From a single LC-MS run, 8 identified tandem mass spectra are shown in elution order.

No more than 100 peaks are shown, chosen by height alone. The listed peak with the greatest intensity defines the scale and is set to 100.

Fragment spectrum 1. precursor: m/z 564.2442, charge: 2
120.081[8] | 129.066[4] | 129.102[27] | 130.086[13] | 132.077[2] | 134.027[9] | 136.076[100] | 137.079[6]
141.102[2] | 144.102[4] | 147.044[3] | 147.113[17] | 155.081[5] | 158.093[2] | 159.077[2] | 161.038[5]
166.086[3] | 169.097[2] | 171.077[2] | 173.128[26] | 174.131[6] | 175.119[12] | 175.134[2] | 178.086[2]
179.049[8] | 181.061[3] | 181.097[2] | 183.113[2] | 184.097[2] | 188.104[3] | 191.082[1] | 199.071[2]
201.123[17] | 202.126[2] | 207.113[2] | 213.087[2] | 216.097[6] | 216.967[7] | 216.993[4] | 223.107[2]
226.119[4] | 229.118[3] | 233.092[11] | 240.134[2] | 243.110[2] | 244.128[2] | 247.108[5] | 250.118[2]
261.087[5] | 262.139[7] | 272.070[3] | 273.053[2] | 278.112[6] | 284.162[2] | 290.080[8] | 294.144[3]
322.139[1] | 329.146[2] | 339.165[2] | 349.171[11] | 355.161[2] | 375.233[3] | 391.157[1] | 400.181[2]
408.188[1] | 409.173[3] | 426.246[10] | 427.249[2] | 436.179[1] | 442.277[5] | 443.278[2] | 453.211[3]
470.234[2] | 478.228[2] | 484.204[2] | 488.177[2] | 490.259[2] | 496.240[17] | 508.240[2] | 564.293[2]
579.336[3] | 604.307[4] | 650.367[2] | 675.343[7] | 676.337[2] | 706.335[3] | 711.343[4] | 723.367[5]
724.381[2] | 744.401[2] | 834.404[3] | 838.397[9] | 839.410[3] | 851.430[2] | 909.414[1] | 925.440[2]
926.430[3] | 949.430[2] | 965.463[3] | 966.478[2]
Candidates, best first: {"C[+58.0055]QYANDVTR": "high"}
Matched peaks: a_1 134.027, imm(Y) 136.076, imm(Y) 13C 137.079, y_1-17 158.093, y_1 175.119, b_2-18 272.070, b_2-17 273.053, b_2 290.080, y_5-17(2+) 294.144, NDV internal 329.146, y_3 375.233, ANDV internal 400.181, y_4 490.259, y_5 604.307, y_6 675.343, y_7 838.397, y_8-17 949.430

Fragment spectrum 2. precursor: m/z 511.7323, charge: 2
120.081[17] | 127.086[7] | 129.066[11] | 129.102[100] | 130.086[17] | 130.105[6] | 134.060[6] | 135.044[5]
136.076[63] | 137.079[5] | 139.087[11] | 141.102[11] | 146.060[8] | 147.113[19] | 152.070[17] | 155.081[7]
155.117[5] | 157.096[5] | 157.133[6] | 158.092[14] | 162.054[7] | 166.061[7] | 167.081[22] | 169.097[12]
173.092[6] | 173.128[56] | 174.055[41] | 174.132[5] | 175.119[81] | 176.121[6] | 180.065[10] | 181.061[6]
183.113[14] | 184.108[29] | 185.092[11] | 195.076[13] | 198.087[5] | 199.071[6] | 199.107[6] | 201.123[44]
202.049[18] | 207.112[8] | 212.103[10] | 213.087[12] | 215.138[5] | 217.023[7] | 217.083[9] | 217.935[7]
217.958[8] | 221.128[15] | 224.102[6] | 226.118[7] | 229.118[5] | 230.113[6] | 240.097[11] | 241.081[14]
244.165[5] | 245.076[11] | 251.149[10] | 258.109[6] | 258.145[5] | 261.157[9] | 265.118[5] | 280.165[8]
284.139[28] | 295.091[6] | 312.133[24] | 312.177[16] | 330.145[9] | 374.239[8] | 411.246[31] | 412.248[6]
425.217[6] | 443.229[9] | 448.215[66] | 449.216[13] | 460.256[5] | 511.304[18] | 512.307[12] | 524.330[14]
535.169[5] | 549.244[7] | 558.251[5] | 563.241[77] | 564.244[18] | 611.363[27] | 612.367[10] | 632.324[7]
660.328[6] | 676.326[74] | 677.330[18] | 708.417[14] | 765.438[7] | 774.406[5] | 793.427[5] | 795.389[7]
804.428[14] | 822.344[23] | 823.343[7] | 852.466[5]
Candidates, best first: {"SIGTDNVC[+58.0055]R": "high"}
Matched peaks: y_1-17 158.092, a_2 173.128, a_2 13C 174.132, y_1 175.119, y_1 13C 176.121, b_2-18 183.113, b_2 201.123, b_3 258.145, y_4 549.244, y_7 822.344, y_7 13C 823.343

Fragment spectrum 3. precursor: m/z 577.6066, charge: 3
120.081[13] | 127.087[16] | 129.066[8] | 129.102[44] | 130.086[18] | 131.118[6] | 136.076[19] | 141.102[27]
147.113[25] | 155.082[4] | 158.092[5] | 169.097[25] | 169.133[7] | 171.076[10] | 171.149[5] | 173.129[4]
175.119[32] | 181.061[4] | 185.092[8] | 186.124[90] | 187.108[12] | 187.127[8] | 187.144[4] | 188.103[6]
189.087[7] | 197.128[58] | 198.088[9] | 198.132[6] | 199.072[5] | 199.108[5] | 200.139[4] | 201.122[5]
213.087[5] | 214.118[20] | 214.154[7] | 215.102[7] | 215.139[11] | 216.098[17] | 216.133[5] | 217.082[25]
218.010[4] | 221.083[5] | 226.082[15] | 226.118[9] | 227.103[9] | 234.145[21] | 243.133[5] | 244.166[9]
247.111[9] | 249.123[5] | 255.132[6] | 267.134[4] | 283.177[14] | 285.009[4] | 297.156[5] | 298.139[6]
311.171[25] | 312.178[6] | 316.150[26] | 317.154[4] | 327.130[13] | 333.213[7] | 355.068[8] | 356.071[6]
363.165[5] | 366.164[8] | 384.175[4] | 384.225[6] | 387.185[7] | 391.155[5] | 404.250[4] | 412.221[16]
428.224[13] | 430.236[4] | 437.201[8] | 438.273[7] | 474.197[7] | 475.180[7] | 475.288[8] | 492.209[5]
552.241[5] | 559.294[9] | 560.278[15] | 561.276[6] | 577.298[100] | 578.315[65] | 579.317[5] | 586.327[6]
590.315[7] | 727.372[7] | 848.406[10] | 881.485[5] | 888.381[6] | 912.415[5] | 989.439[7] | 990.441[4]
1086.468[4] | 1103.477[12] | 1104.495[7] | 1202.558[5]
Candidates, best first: {"NVTDVVNTC[+58.0055]HDAGISK": "high"}
Matched peaks: y_1-18 129.102, y_1-17 130.086, y_1 147.113, a_2 186.124, a_2 13C 187.127, b_2 214.118, y_2-18 216.133, y_2 234.145, b_3-18 297.156, b_3-17 298.139, VTD internal 316.150, VTD internal 13C 317.154, y_4 404.250, y_5 475.288, y_10(2+) 552.241, y_6 590.315, y_7 727.372, y_8 888.381, y_9 989.439, y_9 13C 990.441, y_10 1103.477, y_11 1202.558

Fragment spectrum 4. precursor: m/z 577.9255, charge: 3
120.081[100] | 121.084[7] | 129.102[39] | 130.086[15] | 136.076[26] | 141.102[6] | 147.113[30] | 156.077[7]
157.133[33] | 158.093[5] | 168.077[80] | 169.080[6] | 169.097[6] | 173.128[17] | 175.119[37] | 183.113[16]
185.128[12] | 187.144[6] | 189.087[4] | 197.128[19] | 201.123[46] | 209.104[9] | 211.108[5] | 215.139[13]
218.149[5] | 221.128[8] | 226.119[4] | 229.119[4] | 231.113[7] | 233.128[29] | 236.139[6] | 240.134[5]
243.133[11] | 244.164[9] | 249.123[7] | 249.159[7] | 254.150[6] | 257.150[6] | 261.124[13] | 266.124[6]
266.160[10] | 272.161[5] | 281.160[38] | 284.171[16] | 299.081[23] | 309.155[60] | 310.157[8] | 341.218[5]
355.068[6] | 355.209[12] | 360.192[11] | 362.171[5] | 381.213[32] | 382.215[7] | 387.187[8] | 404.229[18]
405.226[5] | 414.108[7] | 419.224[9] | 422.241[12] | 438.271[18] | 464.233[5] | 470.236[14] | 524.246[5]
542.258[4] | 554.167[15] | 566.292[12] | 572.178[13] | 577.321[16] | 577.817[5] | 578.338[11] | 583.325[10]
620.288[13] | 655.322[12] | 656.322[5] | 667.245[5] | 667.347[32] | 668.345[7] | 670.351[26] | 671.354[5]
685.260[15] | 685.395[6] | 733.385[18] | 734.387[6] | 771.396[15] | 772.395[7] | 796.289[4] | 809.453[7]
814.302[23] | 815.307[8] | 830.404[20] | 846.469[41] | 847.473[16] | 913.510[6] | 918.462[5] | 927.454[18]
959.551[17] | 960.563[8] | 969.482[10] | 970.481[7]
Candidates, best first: {"C[+58.0055]HDGTLEFTSIDAHK": "high"}
Matched peaks: imm(F) 120.081, imm(F) 13C 121.084, y_1-18 129.102, y_1-17 130.086, y_1 147.113, GTL-18 internal 254.150, y_2-18 266.160, GTL internal 272.161, y_2 284.171, b_2 299.081, y_3 355.209, DGTL internal 387.187, b_3 414.108, y_4 470.236, b_5-18 554.167, y_5-17 566.292, b_5 572.178, y_5 583.325, b_6-18 667.245, y_6 670.351, y_6 13C 671.354, b_6 685.260, y_7 771.396, y_7 13C 772.395, b_7-18 796.289, b_7 814.302, b_7 13C 815.307, y_8 918.462

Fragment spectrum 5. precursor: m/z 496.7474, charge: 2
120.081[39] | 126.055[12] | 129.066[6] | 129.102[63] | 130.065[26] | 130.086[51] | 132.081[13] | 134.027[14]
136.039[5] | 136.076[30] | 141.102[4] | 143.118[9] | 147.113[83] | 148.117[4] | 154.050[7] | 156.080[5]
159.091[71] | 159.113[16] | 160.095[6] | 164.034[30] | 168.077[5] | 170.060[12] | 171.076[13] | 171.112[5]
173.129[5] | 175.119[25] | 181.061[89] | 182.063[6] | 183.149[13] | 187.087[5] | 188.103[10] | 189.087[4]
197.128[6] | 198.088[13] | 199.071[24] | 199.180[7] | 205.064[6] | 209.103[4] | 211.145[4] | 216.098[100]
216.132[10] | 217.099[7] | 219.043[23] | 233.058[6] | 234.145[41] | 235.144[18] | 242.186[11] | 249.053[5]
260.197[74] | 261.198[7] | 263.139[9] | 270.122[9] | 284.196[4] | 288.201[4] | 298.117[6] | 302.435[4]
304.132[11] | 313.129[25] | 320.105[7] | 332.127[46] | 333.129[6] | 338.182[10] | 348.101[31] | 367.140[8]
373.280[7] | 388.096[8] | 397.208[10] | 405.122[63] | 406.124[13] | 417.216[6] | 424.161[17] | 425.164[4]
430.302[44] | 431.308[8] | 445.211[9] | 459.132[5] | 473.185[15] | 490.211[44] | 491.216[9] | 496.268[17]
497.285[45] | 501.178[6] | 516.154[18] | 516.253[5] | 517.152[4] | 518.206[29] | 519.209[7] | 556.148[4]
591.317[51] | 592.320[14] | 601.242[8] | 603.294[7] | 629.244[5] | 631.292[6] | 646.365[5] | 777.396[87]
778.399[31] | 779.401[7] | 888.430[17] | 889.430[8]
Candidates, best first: {"SQWC[+58.0055]GIIK": "high"}
Matched peaks: y_1-18 129.102, y_1-17 130.086, y_1 147.113, y_1 13C 148.117, imm(W) 159.091, imm(W) 13C 160.095, a_2 188.103, b_2-18 198.088, b_2-17 199.071, b_2 216.098, b_2 13C 217.099, y_2-18 242.186, y_2 260.197, y_2 13C 261.198, GII internal 284.196, C[+58.0055]GI internal 332.127, C[+58.0055]GI internal 13C 333.129, y_3 373.280, WC[+58.0055]G internal 405.122, WC[+58.0055]G internal 13C 406.124, y_4 430.302, y_4 13C 431.308, C[+58.0055]GII internal 445.211, WC[+58.0055]GI internal 518.206, WC[+58.0055]GI internal 13C 519.209, y_5 591.317, y_5 13C 592.320, y_6 777.396, y_6 13C 778.399, y_6 13C2 779.401, y_7-17 888.430, y_7-17 13C 889.430

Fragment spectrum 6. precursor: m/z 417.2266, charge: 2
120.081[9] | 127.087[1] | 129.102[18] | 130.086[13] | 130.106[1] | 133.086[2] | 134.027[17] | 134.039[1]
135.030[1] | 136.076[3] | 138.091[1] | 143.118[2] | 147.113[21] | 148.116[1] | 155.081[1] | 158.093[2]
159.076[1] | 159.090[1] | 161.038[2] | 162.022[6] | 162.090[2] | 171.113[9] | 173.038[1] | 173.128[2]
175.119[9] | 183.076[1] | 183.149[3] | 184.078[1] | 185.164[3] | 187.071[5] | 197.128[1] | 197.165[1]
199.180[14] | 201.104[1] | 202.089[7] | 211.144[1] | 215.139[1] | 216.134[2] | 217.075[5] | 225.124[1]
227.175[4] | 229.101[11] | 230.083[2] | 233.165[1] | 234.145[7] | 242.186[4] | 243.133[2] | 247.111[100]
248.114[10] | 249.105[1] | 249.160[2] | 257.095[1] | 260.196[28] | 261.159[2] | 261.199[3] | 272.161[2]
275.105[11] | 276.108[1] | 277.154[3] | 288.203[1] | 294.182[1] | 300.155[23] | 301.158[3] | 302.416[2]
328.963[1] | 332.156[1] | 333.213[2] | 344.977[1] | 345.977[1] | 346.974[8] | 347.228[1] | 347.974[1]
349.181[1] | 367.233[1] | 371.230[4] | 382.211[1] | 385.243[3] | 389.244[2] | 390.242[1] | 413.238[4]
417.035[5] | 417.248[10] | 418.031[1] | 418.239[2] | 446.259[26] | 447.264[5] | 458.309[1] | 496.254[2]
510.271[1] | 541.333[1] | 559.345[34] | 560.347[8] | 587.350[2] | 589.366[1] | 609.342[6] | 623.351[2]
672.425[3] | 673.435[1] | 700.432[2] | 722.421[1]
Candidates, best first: {"C[+58.0055]LLGELK": "high"}
Matched peaks: y_1-18 129.102, y_1-17 130.086, y_1-18 13C 130.106, a_1 134.027, a_1 13C 135.030, LG-28 internal 143.118, y_1 147.113, y_1 13C 148.116, GE-28 internal 159.076, LG internal 171.113, GE internal 187.071, LL-28 internal 199.180, EL-28 internal 215.139, EL-18 internal 225.124, LL internal 227.175, y_2-18 242.186, EL internal 243.133, a_2 247.111, a_2 13C 248.114, b_2-18 257.095, y_2 260.196, y_2 13C 261.199, b_2 275.105, b_2 13C 276.108, LGE internal 300.155, LGE internal 13C 301.158, y_3-18 371.230, LLGE internal 413.238, y_4 446.259, y_4 13C 447.264, y_5-18 541.333, y_5 559.345, y_5 13C 560.347, y_6 672.425, y_6 13C 673.435

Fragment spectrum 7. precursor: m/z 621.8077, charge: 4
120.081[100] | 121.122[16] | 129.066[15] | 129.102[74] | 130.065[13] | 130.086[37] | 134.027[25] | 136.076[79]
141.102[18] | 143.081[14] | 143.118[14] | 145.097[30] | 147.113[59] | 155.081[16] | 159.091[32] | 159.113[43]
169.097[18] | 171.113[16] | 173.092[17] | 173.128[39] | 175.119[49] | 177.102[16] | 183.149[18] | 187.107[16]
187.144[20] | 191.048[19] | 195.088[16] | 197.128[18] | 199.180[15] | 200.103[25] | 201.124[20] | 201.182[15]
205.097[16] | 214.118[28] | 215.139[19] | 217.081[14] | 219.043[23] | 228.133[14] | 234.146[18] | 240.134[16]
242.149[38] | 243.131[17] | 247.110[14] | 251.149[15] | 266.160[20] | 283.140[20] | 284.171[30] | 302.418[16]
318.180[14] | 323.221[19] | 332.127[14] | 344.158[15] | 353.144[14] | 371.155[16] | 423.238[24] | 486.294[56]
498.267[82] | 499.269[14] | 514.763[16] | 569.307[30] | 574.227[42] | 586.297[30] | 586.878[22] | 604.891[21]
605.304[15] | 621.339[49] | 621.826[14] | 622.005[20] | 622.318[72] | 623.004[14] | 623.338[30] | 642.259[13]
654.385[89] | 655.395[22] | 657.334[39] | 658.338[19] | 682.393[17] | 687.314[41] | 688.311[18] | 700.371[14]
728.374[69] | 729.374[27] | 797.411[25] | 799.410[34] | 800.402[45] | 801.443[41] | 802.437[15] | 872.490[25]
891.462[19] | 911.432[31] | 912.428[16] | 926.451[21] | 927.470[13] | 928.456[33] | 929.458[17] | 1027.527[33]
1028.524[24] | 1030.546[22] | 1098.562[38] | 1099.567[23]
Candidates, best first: {"TALHYAAAQGC[+58.0055]LQAVQLLC[+58.0055]EHK": "high"}
Matched peaks: y_1-18 129.102, y_1-17 130.086, imm(Y) 136.076, a_2 145.097, y_1 147.113, b_2-18 155.081, b_2 173.092, AAA internal 214.118, y_2-18 266.160, y_2 284.171, GC[+58.0055]L internal 332.127, y_5(2+) 344.158, b_4 423.238, y_4 574.227, b_5 586.297, y_10-17(2+) 605.304, b_6 657.334, b_6 13C 658.338, y_5 687.314, y_5 13C 688.311, b_7 728.374, b_7 13C 729.374, b_8 799.410, y_6 800.402, y_7-17 911.432, y_7-17 13C 912.428, b_9 927.470, y_7 928.456, y_7 13C 929.458, y_8 1027.527, y_8 13C 1028.524, y_9 1098.562, y_9 13C 1099.567

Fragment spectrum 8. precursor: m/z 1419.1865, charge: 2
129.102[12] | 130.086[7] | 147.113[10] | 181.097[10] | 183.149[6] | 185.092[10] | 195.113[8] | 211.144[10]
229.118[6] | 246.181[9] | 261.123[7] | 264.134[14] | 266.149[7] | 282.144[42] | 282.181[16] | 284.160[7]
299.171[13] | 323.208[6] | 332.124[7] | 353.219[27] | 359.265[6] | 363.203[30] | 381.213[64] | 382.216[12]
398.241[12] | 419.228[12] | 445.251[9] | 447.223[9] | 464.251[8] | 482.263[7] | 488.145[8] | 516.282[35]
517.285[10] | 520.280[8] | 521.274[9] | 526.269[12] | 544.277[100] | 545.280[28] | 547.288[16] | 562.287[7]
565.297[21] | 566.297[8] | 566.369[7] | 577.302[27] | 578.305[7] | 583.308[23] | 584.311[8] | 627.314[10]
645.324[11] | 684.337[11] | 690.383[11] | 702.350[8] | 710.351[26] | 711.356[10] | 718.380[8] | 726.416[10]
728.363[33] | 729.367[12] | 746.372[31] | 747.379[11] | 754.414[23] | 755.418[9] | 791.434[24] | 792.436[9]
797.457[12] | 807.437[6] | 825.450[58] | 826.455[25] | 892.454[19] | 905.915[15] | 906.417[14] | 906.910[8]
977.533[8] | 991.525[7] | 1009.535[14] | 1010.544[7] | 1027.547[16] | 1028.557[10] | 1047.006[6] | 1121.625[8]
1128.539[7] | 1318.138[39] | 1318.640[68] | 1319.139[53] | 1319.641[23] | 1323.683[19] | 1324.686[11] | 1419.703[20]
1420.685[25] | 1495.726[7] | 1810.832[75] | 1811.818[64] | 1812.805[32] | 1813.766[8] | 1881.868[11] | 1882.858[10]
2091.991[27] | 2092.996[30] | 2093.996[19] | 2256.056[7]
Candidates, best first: {"TTPPSVYPLAPGC[+58.0055]GDTTGSSVTLGC[+58.0055]LVK": "high"}
Matched peaks: y_1-18 129.102, y_1-17 130.086, y_1 147.113, b_2-18 185.092, y_2 246.181, PSV-18 internal 266.149, b_3-18 282.144, PLA internal 282.181, PSV internal 284.160, y_3 359.265, PPSV internal 381.213, PPSV internal 13C 382.216, PSVY internal 447.223, PGC[+58.0055]GD internal 488.145, y_4 520.280, PPSVY internal 544.277, PPSVY internal 13C 545.280, b_6-18 565.297, b_6-18 13C 566.297, y_5 577.302, y_5 13C 578.305, b_6 583.308, b_6 13C 584.311, y_6 690.383, a_7 718.380, b_7-18 728.363, b_7-18 13C 729.367, b_7 746.372, b_7 13C 747.379, y_7 791.434, y_7 13C 792.436, y_18(2+) 905.915, y_18(2+) 13C 906.417, y_18(2+) 13C2 906.910, y_9 977.533, b_10-18 1009.535, b_10-18 13C 1010.544, b_10 1027.547, b_10 13C 1028.557, y_26(2+) 1318.138, y_26(2+) 13C 1318.640, y_26(2+) 13C2 1319.139, y_26(2+) 13C3 1319.641, y_13 1323.683, y_13 13C 1324.686, y_15 1495.726, y_18 1810.832, y_19 1881.868, y_19 13C 1882.858, y_21 2091.991, y_21 13C 2092.996, y_21 13C2 2093.996

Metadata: In terms of species, the sample is from Mus musculus. Sample details: strain: E14 embryonic stem cells; material: cells; treatment: control: 3HA tag only (empty pCAG-3HA); extract: anti-HA immunoprecipitation. Peptides were generated by digestion with trypsin. Fragment spectra were generated by HCD and measured on Q Exactive.